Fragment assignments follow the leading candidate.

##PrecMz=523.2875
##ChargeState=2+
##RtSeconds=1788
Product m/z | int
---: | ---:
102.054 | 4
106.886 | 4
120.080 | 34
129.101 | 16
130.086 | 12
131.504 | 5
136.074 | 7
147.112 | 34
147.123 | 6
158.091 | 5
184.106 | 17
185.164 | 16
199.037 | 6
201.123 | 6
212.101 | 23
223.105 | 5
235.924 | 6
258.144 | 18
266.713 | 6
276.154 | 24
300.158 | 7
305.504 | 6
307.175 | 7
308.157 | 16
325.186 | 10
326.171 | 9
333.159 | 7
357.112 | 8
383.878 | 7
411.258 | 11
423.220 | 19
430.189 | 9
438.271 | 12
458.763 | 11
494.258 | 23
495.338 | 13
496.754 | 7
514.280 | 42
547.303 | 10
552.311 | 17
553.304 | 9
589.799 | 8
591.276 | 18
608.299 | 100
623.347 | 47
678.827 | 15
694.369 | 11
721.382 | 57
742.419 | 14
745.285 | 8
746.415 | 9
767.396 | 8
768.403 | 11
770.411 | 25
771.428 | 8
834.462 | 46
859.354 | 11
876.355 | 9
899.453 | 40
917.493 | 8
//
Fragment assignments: 102.05 [imm E] | 120.08 [imm F] | 129.10 [y1-H2O] | 130.09 [y1-NH3] | 147.11 [y1] | 184.11 [a2] | 212.10 [b2] | 258.14 [y2-H2O] | 276.15 [y2] | 307.18 [b3-H2O] | 308.16 [b3-NH3] | 325.19 [b3] | 423.22 [y3] | 438.27 [b4] | 494.26 [y4] | 514.28 [precursor-H2O(2+)] | 552.31 [b5] | 591.28 [y5-NH3] | 608.30 [y5] | 623.35 [b6] | 721.38 [y6] | 742.42 [a7] | 770.41 [b7] | 834.46 [y7] | 899.45 [b8] | 917.49 [y8]
Peptide call: QT(-18.01)LINAFEK
Est. probability: 0.90
Competing matches: nothing close
Precursor error: +0.0 ppm; Bond coverage: 8 of 8; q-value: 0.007; Observed mass: 1044.560 Da; Residues the ladder does not order: none

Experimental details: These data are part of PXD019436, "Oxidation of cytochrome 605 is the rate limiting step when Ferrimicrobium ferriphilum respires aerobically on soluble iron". Sampled organism(s): Ferrimicrobium acidiphilum DSM 19497. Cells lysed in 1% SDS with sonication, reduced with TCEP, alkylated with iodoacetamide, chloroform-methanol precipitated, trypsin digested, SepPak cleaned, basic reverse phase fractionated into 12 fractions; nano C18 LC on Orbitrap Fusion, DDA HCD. Digestion protease: trypsin. The mass spectrometer used was Orbitrap Fusion, with HCD as the fragmentation method.